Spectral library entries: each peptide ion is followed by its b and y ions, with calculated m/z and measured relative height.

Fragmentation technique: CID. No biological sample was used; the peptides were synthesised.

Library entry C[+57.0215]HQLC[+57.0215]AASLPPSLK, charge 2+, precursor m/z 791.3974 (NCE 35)
peak 260.1969 1 "y2"
peak 298.0968 26 "b2"
peak 347.2289 4 "y3"
peak 371.2289 1 "y7++"
peak 406.7475 2 "y8++"
peak 421.1758 4 "b7++"
peak 426.1554 12 "b3"
peak 442.2660 11 "y9++"
peak 444.2816 17 "y4"
peak 521.2339 4 "b9++"
peak 522.2813 4 "y10++"
peak 539.2395 18 "b4"
peak 541.3344 100 "y5"
peak 569.7603 3 "b10++"
peak 618.2866 17 "b11++"
peak 642.8527 7 "y12++"
peak 654.4185 13 "y6"
peak 699.2701 8 "b5"
peak 711.3821 14 "y13++"
peak 718.3447 9 "b13++"
peak 741.4505 16 "y7"
peak 770.3073 22 "b6"
peak 812.4876 14 "y8"
peak 841.3444 11 "b7"
peak 883.5247 20 "y9"
peak 928.3764 9 "b8"
peak 1041.4604 57 "b9"
peak 1043.5554 33 "y10"
peak 1138.5132 4 "b10"
peak 1156.6394 28 "y11"
peak 1235.5659 2 "b11"
peak 1284.6980 24 "y12"
peak 1322.5980 2 "b12"
peak 1435.6820 5 "b13"

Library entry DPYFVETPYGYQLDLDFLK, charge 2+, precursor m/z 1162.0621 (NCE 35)
peak 376.1503 7 "b3"
peak 407.2653 2 "y3"
peak 522.2922 4 "y4"
peak 523.2188 14 "b4"
peak 606.3190 1 "y10++"
peak 622.2871 20 "b5"
peak 635.3763 5 "y5"
peak 736.3770 2 "y12++"
peak 750.4033 6 "y6"
peak 751.3297 23 "b6"
peak 851.4222 1 "y14++"
peak 852.3774 47 "b7"
peak 863.4873 5 "y7"
peak 900.9564 1 "y15++"
peak 949.4302 1 "b8"
peak 974.4905 7 "y16++"
peak 991.5459 8 "y8"
peak 1104.5486 1 "y18++"
peak 1112.4935 5 "b9"
peak 1154.6093 3 "y9"
peak 1169.5150 1 "b10"
peak 1211.6306 12 "y10"
peak 1332.5782 5 "b11"
peak 1374.6940 4 "y11"
peak 1460.6368 2 "b12"
peak 1471.7467 100 "y12"
peak 1572.7944 31 "y13"
peak 1573.7209 37 "b13"
peak 1688.7479 2 "b14"
peak 1701.8370 21 "y14"
peak 1800.9054 10 "y15"
peak 1801.8319 16 "b15"
peak 1916.8589 1 "b16"
peak 1947.9739 2 "y16"

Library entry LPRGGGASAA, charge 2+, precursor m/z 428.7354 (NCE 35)
peak 161.0921 9 "y2"
peak 211.1441 1 "b2"
peak 241.1477 1 "b5++"
peak 248.1241 6 "y3"
peak 305.1770 2 "b7++"
peak 319.1612 2 "y4"
peak 348.6930 9 "b8++"
peak 367.2452 2 "b3"
peak 372.1934 8 "y9++"
peak 376.1827 2 "y5"
peak 384.2116 100 "b9++"
peak 424.2667 1 "b4"
peak 481.2881 1 "b5"
peak 490.2256 1 "y7"
peak 538.3096 2 "b6"
peak 609.3467 14 "b7"
peak 646.3267 2 "y8"
peak 696.3787 23 "b8"
peak 743.3795 3 "y9"
peak 767.4158 5 "b9"

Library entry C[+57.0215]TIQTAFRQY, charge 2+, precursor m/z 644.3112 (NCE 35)
peak 182.0812 1 "y1"
peak 262.0856 5 "b2"
peak 310.1397 15 "y2"
peak 375.1697 9 "b3"
peak 393.2007 1 "y6++"
peak 457.2299 2 "y7++"
peak 466.2408 25 "y3"
peak 489.7449 5 "b8++"
peak 503.2282 11 "b4"
peak 553.7742 100 "b9++"
peak 564.2958 2 "y9++"
peak 604.2759 6 "b5"
peak 613.3093 30 "y4"
peak 675.3130 3 "b6"
peak 684.3464 17 "y5"
peak 785.3940 21 "y6"
peak 822.3815 7 "b7"
peak 913.4526 18 "y7"
peak 978.4825 17 "b8"
peak 1026.5367 8 "y8"
peak 1106.5411 11 "b9"
peak 1127.5844 1 "y9"